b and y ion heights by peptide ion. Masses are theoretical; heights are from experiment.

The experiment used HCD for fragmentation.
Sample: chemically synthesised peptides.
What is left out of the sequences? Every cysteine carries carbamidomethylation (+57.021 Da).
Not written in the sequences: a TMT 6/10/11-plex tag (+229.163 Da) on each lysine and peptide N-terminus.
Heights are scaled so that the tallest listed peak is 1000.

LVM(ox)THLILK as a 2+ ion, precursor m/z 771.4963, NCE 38
343.25 / 1000 (b1)
358.27 / 20 (y4++)
376.28 / 880 (y1)
414.24 / 40 (b5++)
426.80 / 30 (y5++)
442.32 / 670 (b2)
470.78 / 40 (b6++)
477.32 / 30 (y6++)
489.36 / 780 (y2)
550.84 / 20 (y7++)
589.36 / 100 (b3)
600.37 / 30 (y8++)
602.44 / 610 (y3)
690.41 / 80 (b4)
715.53 / 380 (y4)
827.46 / 90 (b5)
852.59 / 380 (y5)
940.55 / 70 (b6)
953.63 / 130 (y6)
1053.63 / 40 (b7)
1100.67 / 10 (y7)
1166.72 / 30 (b8)

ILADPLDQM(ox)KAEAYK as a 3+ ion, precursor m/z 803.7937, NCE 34
343.25 / 395 (b1)
376.28 / 158 (y1)
456.34 / 211 (b2)
527.38 / 132 (b3)
539.34 / 79 (y2)
584.36 / 79 (y6++)
610.38 / 132 (y3)
642.40 / 1000 (b4)
721.91 / 158 (y8++)
739.42 / 79 (y4)
810.46 / 105 (y5)
884.49 / 237 (y11++)
900.50 / 26 (b12++)
967.57 / 132 (b7)
1034.06 / 26 (y14++)
1095.62 / 184 (b8)

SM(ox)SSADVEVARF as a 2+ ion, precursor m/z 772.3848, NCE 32
317.20 / 210 (b1)
322.19 / 40 (y2)
393.22 / 60 (y3)
464.24 / 60 (b2)
492.29 / 340 (y4)
551.27 / 30 (b3)
621.34 / 60 (y5)
638.30 / 30 (b4)
689.85 / 320 (b11++)
709.34 / 50 (b5)
720.40 / 1000 (y6)
824.37 / 460 (b6)
835.43 / 50 (y7)
906.47 / 70 (y8)
923.43 / 80 (b7)
993.50 / 70 (y9)
1052.48 / 190 (b8)
1080.53 / 120 (y10)
1151.55 / 30 (b9)

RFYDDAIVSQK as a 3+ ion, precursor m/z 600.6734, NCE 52
193.64 / 200 (b1++)
267.17 / 50 (b2++)
348.71 / 60 (b3++)
376.28 / 460 (y1)
386.27 / 180 (b1)
406.22 / 570 (b4++)
463.73 / 1000 (b5++)
499.25 / 40 (b6++)
504.33 / 110 (y2)
533.34 / 30 (b2)
591.37 / 300 (y3)
690.43 / 80 (y4)
696.40 / 60 (b3)
811.43 / 250 (b4)
926.46 / 490 (b5)
997.49 / 50 (b6)

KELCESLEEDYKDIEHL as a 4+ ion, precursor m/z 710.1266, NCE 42
132.10 / 80 (y1)
269.16 / 930 (y2)
294.22 / 130 (b1++)
358.74 / 460 (b2++)
398.20 / 80 (y3)
415.28 / 350 (b3++)
495.30 / 360 (b4++)
511.29 / 50 (y4)
559.82 / 720 (b5++)
587.43 / 120 (b1)
603.33 / 1000 (b6++)
659.88 / 300 (b7++)
716.47 / 80 (b2)
724.40 / 370 (b8++)
738.06 / 70 (b12+++)
776.41 / 580 (b13+++)
788.92 / 130 (b9++)
829.55 / 60 (b3)
846.43 / 290 (b10++)
1118.63 / 70 (b5)
1205.66 / 60 (b6)

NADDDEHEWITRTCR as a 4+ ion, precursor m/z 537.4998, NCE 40
175.12 / 500 (y1)
296.65 / 10 (y4++)
335.15 / 70 (y2)
344.21 / 340 (b1)
347.18 / 80 (y5++)
403.72 / 160 (y6++)
415.25 / 320 (b2)
420.21 / 250 (y9+++)
436.20 / 200 (y3)
496.76 / 790 (y7++)
513.72 / 110 (b7++)
530.28 / 490 (b3)
561.28 / 910 (y8++)
578.24 / 110 (b8++)
629.81 / 380 (y9++)
645.30 / 490 (b4)
693.35 / 40 (y5)
694.33 / 120 (y10++)
751.84 / 60 (y11++)
760.33 / 1000 (b5)
806.43 / 40 (y6)
809.36 / 50 (y12++)
866.87 / 30 (y13++)
889.37 / 440 (b6)
992.51 / 30 (y7)

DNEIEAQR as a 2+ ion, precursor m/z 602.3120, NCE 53
175.12 / 690 (y1)
303.18 / 60 (y2)
345.20 / 510 (b1)
374.21 / 190 (y3)
459.24 / 600 (b2)
503.26 / 40 (y4)
588.28 / 1000 (b3)
616.34 / 50 (y5)
701.37 / 130 (b4)
830.41 / 50 (b5)
859.43 / 30 (y7)